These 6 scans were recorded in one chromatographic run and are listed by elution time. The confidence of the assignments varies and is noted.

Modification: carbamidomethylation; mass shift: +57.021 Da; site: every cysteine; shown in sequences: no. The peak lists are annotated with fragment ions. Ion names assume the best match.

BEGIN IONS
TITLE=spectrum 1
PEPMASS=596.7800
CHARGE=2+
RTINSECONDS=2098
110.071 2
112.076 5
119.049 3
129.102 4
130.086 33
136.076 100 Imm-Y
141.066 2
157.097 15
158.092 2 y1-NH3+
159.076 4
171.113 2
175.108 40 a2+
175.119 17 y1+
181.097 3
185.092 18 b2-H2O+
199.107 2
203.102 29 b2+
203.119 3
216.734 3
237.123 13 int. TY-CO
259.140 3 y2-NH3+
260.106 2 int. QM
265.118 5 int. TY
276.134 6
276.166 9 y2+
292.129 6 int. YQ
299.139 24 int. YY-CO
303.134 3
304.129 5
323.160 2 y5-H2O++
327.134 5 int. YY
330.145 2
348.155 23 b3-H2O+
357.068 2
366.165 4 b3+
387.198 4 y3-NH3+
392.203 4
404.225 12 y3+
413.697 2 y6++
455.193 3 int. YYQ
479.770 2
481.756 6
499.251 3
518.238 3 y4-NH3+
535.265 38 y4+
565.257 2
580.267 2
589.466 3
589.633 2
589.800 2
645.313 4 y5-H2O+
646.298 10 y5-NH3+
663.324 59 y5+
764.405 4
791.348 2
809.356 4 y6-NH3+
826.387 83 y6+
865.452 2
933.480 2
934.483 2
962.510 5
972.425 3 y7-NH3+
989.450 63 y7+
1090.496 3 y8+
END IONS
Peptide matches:
1. TTYYQMQTR with an M+1 precursor 99%
Bonds covered: 8 of 8

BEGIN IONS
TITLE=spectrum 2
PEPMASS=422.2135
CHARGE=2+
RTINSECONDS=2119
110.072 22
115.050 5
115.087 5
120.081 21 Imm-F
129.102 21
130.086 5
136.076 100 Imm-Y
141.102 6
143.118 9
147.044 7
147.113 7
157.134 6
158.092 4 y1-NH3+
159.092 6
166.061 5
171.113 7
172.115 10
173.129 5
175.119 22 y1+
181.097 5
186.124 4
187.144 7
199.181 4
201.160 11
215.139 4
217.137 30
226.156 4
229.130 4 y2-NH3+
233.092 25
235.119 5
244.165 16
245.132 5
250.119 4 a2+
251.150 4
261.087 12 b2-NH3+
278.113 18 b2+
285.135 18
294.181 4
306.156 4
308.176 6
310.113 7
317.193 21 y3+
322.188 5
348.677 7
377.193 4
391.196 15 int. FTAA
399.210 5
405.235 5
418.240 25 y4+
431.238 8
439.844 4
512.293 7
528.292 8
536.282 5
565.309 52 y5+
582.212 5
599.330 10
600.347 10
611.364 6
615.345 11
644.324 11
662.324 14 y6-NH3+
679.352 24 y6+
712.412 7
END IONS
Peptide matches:
1. YNFTAAR with an M+1 precursor 99%
Bonds covered: 5 of 6

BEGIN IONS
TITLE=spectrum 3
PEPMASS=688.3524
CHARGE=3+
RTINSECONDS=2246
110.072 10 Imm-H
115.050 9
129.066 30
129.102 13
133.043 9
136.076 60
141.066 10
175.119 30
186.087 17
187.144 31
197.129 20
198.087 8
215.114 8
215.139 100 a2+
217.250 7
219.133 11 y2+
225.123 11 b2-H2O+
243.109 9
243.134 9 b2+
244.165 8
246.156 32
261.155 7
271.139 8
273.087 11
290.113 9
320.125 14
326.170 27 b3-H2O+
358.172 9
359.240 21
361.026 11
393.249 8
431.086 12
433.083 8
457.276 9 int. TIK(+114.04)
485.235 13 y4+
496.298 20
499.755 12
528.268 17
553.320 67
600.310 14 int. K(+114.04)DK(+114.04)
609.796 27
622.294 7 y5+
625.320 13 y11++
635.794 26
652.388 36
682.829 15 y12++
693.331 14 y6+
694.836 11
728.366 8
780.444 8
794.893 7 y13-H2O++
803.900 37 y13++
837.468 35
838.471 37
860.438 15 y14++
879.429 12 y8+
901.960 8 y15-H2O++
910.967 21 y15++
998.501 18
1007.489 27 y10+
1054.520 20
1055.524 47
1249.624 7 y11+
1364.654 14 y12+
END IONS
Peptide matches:
1. EITIK(+114.04)DK(+114.04)GASVAHHETV 90%
Precursor mass error: -4.3 ppm; Bonds covered: 11 of 16

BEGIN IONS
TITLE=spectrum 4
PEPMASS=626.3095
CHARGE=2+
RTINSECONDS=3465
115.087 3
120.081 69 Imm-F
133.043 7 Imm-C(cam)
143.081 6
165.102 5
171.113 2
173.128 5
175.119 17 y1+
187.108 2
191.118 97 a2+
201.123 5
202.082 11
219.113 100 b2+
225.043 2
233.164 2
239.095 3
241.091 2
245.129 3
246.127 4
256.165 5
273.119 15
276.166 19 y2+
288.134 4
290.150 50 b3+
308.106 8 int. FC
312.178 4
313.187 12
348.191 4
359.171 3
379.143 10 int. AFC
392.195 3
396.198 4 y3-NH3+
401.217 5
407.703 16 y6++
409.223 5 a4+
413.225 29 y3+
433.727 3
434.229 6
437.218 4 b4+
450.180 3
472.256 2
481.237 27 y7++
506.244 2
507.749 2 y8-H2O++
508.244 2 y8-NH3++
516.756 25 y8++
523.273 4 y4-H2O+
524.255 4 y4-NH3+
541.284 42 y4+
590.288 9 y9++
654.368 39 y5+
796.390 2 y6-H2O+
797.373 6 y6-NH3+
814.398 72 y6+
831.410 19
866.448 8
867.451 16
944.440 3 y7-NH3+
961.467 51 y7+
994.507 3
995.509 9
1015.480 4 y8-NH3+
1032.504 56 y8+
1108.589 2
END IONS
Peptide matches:
1. AFAFCIQHTR with an M+1 precursor 99%
Bonds covered: 9 of 9

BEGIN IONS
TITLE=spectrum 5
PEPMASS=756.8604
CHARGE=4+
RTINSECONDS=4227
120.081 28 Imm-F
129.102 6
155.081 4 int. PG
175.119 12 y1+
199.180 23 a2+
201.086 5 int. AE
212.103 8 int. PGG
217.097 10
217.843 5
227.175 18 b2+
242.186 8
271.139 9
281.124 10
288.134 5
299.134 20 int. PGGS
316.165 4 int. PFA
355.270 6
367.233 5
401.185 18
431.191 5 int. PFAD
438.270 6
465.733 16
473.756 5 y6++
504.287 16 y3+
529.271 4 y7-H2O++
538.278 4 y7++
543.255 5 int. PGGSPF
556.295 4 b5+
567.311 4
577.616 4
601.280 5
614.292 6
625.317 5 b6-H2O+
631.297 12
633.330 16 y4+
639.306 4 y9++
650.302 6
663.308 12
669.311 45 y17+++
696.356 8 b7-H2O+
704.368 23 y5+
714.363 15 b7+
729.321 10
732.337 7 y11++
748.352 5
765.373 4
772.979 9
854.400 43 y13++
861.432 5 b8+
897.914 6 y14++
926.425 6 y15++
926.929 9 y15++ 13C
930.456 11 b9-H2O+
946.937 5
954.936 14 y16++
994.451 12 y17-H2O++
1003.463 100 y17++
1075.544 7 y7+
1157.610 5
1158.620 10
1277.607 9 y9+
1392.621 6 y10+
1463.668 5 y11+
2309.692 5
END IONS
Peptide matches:
1. ILAEESAFSAPGGSPFADSDEK(+114.04)AESK(+114.04)R 55%

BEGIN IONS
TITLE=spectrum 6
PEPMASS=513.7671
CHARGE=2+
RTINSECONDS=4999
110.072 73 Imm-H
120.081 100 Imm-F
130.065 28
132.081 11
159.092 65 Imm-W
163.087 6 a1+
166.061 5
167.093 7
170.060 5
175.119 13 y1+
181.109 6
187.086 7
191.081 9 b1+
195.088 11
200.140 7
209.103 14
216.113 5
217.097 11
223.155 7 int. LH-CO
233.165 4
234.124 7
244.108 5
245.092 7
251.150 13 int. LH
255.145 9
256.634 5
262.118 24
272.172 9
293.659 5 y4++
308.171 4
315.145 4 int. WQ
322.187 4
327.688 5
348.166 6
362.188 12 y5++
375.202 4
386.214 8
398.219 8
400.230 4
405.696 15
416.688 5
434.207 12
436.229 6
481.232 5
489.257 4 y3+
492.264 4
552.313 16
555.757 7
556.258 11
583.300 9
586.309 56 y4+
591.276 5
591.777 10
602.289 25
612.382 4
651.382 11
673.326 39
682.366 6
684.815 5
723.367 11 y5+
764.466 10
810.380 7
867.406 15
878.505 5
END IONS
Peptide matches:
1. (+43.01)-FLHPWQR 75%

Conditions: The sample comes from Phaffia rhodozyma. Recorded for this sample: strain: CBS 6938; genotype: wild type; material: cells; time: 12 h culture; extract: K-ε-GG ubiquitin remnant peptide enrichment. The proteins underwent trypsin digestion. These are HCD spectra acquired on Q Exactive HF-X.